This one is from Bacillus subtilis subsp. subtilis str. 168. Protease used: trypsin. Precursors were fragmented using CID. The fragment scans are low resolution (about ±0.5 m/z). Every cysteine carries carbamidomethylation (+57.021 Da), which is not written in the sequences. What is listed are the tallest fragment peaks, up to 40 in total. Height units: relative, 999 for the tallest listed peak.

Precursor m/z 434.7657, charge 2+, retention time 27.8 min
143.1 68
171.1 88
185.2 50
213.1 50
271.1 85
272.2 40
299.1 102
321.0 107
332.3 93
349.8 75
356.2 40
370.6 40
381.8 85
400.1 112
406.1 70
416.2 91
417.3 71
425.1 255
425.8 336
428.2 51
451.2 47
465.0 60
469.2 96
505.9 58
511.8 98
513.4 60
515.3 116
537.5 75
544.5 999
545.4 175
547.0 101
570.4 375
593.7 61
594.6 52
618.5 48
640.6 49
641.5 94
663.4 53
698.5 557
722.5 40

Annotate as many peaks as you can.
y4 at 400.1, y5 +L at 513.4, y6 +G at 570.4, y7 +A at 641.5, y8 +G at 698.5, y8^2+ at 349.8, b2 +GL at 171.1, b4 +GA at 299.1, b5 +G at 356.2, b6 +L at 469.2, b9 +PGV at 722.5, b6-H2O at 451.2, a2 at 143.1, a4 at 271.1, parent-H2O^2+ at 425.8

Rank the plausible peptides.
GLGAGLPGVK
Probability correct: 99%

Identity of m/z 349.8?
The ion y8^2+ gives the peak at m/z 349.8; it corresponds to the last 8 residues (GAGLPGVK), charge 2+.

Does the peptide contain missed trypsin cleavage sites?
No missed sites.